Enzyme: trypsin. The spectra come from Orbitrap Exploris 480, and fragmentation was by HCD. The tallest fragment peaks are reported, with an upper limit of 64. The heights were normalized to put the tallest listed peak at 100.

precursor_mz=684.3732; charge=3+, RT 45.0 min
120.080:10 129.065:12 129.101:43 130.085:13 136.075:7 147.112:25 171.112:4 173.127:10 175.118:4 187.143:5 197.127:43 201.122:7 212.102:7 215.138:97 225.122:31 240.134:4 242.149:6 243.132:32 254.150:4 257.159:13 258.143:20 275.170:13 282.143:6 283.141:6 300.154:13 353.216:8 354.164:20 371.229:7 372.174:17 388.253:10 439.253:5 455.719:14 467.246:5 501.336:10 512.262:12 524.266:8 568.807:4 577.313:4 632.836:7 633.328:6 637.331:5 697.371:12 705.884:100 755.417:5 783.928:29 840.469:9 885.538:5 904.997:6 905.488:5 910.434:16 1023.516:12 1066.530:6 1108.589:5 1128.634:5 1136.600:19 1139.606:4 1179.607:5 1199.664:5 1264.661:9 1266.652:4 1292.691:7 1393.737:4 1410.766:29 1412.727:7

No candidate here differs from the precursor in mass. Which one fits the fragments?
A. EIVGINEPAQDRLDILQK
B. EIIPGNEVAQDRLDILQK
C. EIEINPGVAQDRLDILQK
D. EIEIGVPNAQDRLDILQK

Pick D, EIEIGVPNAQDRLDILQK. The counts of b and y ions that match are 9 for A, 9 for B, 12 for C and 15 for D.

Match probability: 0.99
Annotated peaks: 129.101 -> y1-H2O; 130.085 -> y1-NH3; 147.112 -> y1; 171.112 -> int IG; 197.127 -> int VP; 212.102 -> int PN; 215.138 -> a2; 225.122 -> b2-H2O; 242.149 -> int LQ; 243.132 -> b2; 254.150 -> int GVP; 257.159 -> y2-H2O; 258.143 -> y2-NH3; 275.170 -> y2; 282.143 -> int EIG-H2O; 283.141 -> int PNA; 300.154 -> int EIG; 354.164 -> b3-H2O; 371.229 -> y3-NH3; 372.174 -> b3; 388.253 -> y3; 467.246 -> b4-H2O; 501.336 -> y4; 524.266 -> b5-H2O; 697.371 -> y12-NH3^2+; 705.884 -> y12^2+; 755.417 -> y13^2+; 783.928 -> y14^2+; 840.469 -> y15^2+; 885.538 -> y7; 904.997 -> y16^2+; 1128.634 -> y9; 1199.664 -> y10; 1393.737 -> y12-NH3; 1410.766 -> y12